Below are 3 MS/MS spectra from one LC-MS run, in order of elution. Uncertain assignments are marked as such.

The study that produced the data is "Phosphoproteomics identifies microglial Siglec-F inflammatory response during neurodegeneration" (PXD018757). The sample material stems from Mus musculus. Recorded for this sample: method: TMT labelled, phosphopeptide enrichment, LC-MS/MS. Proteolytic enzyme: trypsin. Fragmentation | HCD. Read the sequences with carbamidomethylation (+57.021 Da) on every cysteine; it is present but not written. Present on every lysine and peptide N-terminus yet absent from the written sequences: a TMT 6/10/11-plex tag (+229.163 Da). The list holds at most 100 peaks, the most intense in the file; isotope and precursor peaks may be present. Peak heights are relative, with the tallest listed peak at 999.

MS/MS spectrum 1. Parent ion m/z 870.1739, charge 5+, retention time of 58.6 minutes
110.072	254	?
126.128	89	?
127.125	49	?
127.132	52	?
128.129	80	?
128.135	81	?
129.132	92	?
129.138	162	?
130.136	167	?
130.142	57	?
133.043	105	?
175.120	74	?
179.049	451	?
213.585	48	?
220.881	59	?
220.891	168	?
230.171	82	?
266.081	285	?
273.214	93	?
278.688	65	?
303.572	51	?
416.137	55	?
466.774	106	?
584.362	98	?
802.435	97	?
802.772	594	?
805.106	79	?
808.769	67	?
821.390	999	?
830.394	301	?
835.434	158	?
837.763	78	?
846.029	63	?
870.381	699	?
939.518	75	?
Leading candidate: no reliable match

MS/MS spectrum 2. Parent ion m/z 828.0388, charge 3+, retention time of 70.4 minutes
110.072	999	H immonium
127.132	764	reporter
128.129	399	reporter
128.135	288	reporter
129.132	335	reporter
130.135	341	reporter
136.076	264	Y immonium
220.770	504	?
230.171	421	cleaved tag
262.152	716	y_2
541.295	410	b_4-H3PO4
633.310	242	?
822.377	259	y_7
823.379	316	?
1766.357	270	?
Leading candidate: GNAS[Phospho]PGAAAHDSISDYGPQDSR, 0.50; GNASPGAAAHDSIS[Phospho]DYGPQDSR, 0.05
Positional isomers that this scan does not fully resolve.

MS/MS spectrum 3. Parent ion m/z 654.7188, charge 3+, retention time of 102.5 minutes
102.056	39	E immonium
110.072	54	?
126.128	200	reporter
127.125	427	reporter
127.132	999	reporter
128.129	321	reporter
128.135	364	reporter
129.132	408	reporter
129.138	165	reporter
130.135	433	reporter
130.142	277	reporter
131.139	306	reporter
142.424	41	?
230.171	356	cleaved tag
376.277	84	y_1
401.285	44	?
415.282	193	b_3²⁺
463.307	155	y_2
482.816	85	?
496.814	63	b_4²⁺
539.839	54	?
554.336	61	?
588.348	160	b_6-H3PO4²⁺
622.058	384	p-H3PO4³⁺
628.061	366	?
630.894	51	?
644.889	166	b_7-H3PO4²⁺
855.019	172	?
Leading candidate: IKEYNS[Phospho]LLSK, 0.95
Monoisotopic mass: 1961.1207 Da; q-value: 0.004; Residues whose order the peaks leave open: I1-E3, N5-L8